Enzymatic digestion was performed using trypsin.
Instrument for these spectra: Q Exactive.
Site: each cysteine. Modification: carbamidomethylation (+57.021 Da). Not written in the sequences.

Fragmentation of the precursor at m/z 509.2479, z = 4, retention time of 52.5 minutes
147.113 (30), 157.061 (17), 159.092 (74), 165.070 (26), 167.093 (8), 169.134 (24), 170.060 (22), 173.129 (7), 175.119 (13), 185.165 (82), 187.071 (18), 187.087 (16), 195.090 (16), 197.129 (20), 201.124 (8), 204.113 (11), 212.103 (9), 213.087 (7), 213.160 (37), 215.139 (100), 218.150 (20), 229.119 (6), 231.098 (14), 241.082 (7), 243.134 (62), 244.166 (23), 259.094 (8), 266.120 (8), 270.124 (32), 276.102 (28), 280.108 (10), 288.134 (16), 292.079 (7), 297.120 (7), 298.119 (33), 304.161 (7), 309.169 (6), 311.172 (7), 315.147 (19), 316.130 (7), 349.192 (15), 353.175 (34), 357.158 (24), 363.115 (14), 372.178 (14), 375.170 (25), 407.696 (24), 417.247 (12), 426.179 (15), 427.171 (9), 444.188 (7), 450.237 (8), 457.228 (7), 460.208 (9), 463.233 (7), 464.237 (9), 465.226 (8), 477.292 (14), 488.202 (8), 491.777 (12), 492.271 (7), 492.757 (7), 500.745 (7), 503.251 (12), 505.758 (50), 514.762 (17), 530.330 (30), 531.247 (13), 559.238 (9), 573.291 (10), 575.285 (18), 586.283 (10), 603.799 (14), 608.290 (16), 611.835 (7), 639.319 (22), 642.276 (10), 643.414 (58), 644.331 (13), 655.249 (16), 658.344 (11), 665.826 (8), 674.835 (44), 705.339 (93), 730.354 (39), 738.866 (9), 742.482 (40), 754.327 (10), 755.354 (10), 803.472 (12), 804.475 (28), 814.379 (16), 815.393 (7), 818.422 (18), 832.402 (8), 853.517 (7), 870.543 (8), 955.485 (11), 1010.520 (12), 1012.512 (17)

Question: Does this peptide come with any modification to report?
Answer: No modifications to list.

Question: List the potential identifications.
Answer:
1. LEEWQAAGHGHLPVCMAK: 99%

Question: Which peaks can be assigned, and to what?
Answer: 147.11 -> y1 +K; 218.15 -> y2 +A; 349.19 -> y3 +M; 608.29 -> y5 +VC; 705.34 -> y6 +P; 353.18 -> y6++; 818.42 -> y7 +L; 955.49 -> y8 +H; 1012.51 -> y9 +G; 575.29 -> y10++ +H; 603.80 -> y11++ +G; 639.32 -> y12++ +A; 674.84 -> y13++ +A; 738.87 -> y14++ +Q; 243.13 -> b2 +LE; 372.18 -> b3 +E; 201.12 -> y2-NH3; 730.35 -> y14-NH3++; 531.25 -> b10-H2O++; 215.14 -> a2; 357.16 -> internal-PVC; 363.12 -> internal-CMA; 426.18 -> internal-EWQ-H2O; 444.19 -> internal-EWQ; 488.20 -> internal-PVCM; 559.24 -> internal-PVCMA; 159.09 -> imm(W)

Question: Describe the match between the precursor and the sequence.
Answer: Compared with the calculated m/z (509.2476), the error amounts to +0.7 ppm.